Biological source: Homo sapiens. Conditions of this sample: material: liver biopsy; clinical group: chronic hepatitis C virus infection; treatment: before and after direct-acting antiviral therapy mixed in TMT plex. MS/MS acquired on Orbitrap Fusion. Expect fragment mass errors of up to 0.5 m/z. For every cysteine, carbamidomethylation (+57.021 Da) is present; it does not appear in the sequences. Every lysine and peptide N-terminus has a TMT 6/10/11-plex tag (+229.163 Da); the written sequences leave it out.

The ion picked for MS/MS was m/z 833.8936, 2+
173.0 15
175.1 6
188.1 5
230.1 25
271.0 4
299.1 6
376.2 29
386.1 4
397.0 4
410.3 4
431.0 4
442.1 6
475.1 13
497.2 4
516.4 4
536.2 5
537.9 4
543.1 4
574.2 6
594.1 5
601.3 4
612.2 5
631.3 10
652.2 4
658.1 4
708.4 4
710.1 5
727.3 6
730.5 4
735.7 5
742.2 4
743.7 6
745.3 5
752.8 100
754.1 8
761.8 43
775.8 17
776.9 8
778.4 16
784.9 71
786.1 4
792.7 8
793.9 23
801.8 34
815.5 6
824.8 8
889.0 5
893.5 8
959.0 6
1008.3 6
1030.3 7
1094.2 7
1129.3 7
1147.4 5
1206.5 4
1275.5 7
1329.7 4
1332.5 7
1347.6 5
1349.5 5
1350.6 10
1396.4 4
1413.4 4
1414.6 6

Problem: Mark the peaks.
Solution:
mz,ion
376.2,y1
475.1,y2
574.2,y3
631.3,y4
778.4,y5
893.5,y6
397.0,b1
1094.2,b8-H3PO4
784.9,parent-H3PO4++
824.8,parent-H2O++

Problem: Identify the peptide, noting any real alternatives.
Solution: S[+79.9663]M[+15.9949]DDDFGVVK
Confidence in the match: confident

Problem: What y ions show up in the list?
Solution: y1, y2, y3, y4, y5 and y6.

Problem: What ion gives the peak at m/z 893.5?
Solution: The m/z 893.5 peak is y6, meaning the last 6 residues (DFGVVK), charge 1+.

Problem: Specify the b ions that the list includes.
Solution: b1.